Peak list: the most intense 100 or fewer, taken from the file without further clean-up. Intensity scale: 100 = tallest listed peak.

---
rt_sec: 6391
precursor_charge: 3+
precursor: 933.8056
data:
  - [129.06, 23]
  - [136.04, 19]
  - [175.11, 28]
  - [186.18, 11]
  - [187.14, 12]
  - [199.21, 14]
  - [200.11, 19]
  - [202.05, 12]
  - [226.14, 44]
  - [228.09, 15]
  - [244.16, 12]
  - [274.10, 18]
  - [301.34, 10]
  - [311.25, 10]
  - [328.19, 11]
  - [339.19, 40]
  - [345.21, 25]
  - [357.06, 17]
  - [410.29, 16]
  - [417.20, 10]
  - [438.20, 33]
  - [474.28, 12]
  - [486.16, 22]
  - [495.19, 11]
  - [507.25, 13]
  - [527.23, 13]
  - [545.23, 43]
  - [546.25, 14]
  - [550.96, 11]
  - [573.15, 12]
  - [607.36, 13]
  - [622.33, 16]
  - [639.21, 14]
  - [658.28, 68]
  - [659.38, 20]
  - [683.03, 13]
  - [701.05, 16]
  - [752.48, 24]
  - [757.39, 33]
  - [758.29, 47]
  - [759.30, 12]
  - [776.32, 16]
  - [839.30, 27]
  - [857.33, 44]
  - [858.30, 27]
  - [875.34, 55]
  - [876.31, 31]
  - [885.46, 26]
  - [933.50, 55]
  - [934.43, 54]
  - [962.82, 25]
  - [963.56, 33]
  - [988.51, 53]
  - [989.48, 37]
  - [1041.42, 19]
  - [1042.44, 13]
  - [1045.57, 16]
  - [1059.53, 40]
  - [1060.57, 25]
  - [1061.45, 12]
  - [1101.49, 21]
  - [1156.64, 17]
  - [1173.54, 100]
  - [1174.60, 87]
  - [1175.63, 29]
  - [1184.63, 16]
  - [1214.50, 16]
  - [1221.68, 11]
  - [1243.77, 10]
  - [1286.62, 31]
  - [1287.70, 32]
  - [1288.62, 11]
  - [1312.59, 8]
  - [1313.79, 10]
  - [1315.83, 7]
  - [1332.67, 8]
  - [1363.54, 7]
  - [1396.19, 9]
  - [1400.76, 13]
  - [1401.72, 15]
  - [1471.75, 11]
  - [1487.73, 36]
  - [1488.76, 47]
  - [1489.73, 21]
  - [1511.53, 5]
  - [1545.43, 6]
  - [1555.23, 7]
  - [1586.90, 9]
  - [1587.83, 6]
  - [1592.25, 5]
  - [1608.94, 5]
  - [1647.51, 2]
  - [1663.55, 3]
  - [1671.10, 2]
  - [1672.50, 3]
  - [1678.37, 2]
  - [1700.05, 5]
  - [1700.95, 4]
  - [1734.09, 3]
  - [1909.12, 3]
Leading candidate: EGTDTSQGVPQLVSNINACQVIAEAVR
Match confidence: 0.99
Modifications: none; Chemical formula: C116H195N35O43S; Calculated monoisotopic mass: 2798.3869 Da; Precursor mass error: +2.9 ppm; Explained intensity: 53%; Backbone bonds with an ion: 20 of 26; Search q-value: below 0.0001; Measured neutral mass: 2798.395 Da
Fragment ions:
1173.54: y11
1174.60: y11 M+1
658.28: y6
875.34: b9
988.51: y9
758.29: b8-H2O
857.33: b9-H2O
545.23: y5
1059.53: y10
989.48: y9 M+1
1487.73: y14
757.39: y7
1286.62: y12
876.31: b9 M+1
175.11: y1
885.46: y8
345.21: y3
1060.57: y10 M+1
962.82: y18 2+
486.16: b5-H2O
659.38: y6 M+1
1041.42: y20 2+ or y10-H2O
274.10: y2
701.05: y13 2+
776.32: b8
546.25: y5 M+1
1400.76: y13
527.23: y5-H2O
607.36: b12 2+
202.05: b4 2+
759.30: b8-H2O M+1
573.15: b6-H2O
187.14: b2
474.28: y4
328.19: y3-NH3
1586.90: y15
1312.59: b13
1587.83: y15 M+1
1700.05: y16
1700.95: y16 M+1

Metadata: This one is from Xenopus laevis. Recorded for this sample: material: egg extract; extract: biotinylated H3.3 N-terminal tail peptide pull-down, streptavidin beads. The digesting enzyme was trypsin. Spectra were acquired by HCD fragmentation; the instrument was Orbitrap Fusion. Fragment tolerance: 0.5 m/z.